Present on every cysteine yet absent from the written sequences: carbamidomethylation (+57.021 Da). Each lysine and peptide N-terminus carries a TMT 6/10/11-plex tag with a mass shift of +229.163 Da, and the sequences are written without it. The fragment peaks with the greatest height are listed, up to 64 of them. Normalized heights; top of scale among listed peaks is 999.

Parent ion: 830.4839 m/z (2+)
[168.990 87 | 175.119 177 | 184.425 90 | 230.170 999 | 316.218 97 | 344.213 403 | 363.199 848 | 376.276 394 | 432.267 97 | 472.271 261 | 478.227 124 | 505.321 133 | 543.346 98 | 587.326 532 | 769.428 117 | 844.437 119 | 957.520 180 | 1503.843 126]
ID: NAGVEGSLVVEK (prob. 0.99)
Monoisotopic mass: 1658.9609 Da
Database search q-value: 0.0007
Stretches of unproven order: A2-G3, V4-S7
Peak annotations:
ion	m/z
y(1)	376.276
y(2)	505.321
b(1)	344.213
b(3)	472.271
b(7)	844.437
b(8)	957.520
a(1)	316.218
intact tag	230.170

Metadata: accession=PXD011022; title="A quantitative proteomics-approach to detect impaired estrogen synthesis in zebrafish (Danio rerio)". Source species: Danio rerio. The sample: material: liver; time: 21 days exposure. Peptides were produced with trypsin as the protease. The spectra were recorded on Q Exactive.